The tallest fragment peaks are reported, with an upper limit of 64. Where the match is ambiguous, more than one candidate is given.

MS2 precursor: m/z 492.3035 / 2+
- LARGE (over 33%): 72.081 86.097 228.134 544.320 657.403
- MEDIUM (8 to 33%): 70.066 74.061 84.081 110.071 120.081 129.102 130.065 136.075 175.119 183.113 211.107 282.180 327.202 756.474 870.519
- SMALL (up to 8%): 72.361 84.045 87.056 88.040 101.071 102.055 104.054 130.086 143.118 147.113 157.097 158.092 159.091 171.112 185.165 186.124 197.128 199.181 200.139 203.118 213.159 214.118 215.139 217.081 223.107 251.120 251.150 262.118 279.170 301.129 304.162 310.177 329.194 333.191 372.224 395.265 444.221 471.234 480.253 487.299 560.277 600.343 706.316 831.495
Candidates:
1. LNVLGNVVR, 99%
Monoisotopic mass: 982.5924 Da | Error: +0.1 ppm | Matched intensity: 61% | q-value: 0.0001 | Observed mass: 982.592 Da | Stretches of unproven order: N6-V8
What each peak is: 175.119 y(1), 487.299 y(4), 544.320 y(5), 657.403 y(6), 756.474 y(7), 870.519 y(8), 228.134 b(2), 327.202 b(3), 158.092 y(1)-NH3, 211.107 b(2)-NH3, 310.177 b(3)-NH3, 200.139 a(2), 143.118 int(LG-CO), 171.112 int(LG), 185.165 int(VL-CO), 186.124 int(NV-CO), 213.159 int(VL), 214.118 int(NV), 72.081 immonium V, 86.097 immonium L/I, 87.056 immonium N

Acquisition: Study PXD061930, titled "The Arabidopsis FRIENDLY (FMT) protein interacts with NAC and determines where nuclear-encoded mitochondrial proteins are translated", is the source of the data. The biological source of the sample is Arabidopsis thaliana. The study asks which proteins are near the Arabidopsis FRIENDLY (FMT) protein during translation, using TurboID proximity labelling. Seedlings expressing Turbo-FMT or the Turbo-YFP control were labelled with biotin, with or without prior cycloheximide to block translation. Biotinylated proteins were purified and identified by LC-MS/MS. Recorded for this sample: material: seedlings; time: 8 days growth, 6 h biotin labelling; medium: liquid medium; extract: streptavidin-purified biotinylated proteins, on-bead trypsin digest. Enzymatic digestion was performed using trypsin. Spectra from Q Exactive Plus.